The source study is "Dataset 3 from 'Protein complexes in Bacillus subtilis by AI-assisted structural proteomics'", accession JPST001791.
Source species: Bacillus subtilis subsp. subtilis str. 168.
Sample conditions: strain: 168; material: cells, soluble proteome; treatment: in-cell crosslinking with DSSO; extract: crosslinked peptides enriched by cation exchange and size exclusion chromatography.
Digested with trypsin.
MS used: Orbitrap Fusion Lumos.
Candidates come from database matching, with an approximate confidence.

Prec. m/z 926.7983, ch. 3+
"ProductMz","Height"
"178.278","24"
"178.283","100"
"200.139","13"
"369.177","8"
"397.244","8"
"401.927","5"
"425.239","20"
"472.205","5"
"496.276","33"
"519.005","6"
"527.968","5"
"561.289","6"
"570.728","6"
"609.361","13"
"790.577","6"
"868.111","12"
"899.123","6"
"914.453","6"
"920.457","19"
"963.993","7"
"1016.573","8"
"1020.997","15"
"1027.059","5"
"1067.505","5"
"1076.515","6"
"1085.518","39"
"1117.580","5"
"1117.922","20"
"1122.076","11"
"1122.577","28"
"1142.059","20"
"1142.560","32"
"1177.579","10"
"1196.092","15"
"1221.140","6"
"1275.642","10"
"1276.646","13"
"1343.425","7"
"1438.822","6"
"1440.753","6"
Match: [-17.0265]-QLSLAIEDENIENFYIDGTDLVRK
Reliability: 90%
Other candidates: none in contention
Modified residues: cyclisation to pyroglutamate on the N-terminus
Precursor error: -1.0 ppm
Bonds covered: 6 of 23
Species: Bacillus subtilis
Explained peaks: y9 at 1016.573, y12 +NFY at 1440.753, y17++ at 1020.997, y18++ +E at 1085.518, y19++ +I at 1142.059, y20++ +A at 1177.579, b4 at 425.239, b5 +A at 496.276, b6 +I at 609.361, y18-H2O++ at 1076.515, a4 at 397.244, internal DENI at 472.205, y19++ 13C at 1142.560